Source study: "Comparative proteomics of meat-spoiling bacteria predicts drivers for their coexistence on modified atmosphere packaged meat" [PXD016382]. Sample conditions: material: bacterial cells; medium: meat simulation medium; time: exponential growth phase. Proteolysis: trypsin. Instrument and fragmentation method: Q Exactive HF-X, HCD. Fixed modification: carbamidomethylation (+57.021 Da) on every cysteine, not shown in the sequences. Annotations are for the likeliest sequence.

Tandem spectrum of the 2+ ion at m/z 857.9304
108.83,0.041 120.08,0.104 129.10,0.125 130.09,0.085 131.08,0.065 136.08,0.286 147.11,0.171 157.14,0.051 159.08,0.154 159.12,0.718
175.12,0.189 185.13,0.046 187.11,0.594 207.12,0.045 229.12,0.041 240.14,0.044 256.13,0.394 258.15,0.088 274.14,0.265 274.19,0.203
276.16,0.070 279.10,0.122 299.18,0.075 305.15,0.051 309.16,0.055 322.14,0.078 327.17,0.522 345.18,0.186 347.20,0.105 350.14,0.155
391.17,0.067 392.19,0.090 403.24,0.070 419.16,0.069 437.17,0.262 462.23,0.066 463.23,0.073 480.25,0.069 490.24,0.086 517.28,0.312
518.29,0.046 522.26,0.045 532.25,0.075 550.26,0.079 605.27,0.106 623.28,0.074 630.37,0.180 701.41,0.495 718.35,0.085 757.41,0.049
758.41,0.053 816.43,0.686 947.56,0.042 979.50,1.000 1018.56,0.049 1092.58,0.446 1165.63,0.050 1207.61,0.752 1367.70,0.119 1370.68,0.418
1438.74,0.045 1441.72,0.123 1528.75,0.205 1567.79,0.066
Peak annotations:
* 979.50 = y8
* 1207.61 = y10
* 159.12 = a2
* 816.43 = y7
* 187.11 = b2
* 327.17 = b4-H2O
* 701.41 = y6
* 1092.58 = y9
* 1370.68 = y11
* 256.13 = b3-H2O
* 517.28 = y4
* 136.08 = Imm-Y
* 274.14 = b3
* 437.17 = internal-SAYD
* 1528.75 = y13
* 274.19 = y2
* 175.12 = y1
* 345.18 = b4
* 630.37 = y5
* 350.14 = internal-AYD
* 159.08 = internal-SA
* 1441.72 = y12
* 279.10 = internal-YD
* 605.27 = b6-H2O
* 392.19 = internal-YDL
* 258.15 = internal-VSA
* 490.24 = b5-H2O
* 718.35 = b7-H2O
* 322.14 = internal-SAY
* 299.18 = internal-AIN
* 623.28 = b6
* 463.23 = internal-AYDL
* 403.24 = y3
* 131.08 = internal-SA-CO
* 157.14 = internal-AI-CO
* 185.13 = internal-AI
* 240.14 = internal-VSA-H2O
* 229.12 = internal-DL
Likeliest peptide: SVSAYDLYDAINEVR
P(correct): 99%
Elemental formula: C75H115N19O27
Calculated monoisotopic mass: 1713.8210 Da
Bonds covered: 13 of 14
Organism: Carnobacterium divergens